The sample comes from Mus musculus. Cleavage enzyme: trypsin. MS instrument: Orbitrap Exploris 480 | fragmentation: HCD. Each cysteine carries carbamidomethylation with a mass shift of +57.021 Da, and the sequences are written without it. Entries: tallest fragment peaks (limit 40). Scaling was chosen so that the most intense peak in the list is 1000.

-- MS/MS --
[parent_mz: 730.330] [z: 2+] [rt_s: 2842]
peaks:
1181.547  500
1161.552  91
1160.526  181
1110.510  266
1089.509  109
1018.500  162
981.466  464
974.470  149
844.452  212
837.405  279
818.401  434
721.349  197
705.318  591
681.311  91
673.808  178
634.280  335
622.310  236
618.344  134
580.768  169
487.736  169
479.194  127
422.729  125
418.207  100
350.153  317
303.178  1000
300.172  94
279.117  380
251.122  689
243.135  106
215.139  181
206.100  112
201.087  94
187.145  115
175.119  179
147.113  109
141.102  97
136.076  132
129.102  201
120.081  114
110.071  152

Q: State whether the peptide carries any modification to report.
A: Yes. Mods: deamidation on N10.

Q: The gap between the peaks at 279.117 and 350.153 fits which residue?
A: The gap equals 71.036 and corresponds to alanine (A), which has a residue mass of 71.037.

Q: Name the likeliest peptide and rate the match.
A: MFAEYLASEN[+0.9840]QR (secure)

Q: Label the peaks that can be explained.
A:
120.081: imm. F
136.076: imm. Y
175.119: y1+
201.087: internal AE
251.122: a2+
279.117: b2+
303.178: y2+
350.153: b3+
418.207: y3+
479.194: b4+
634.280: y5+
705.318: y6+
818.401: y7+
981.466: y8+
1110.510: y9+
1181.547: y10+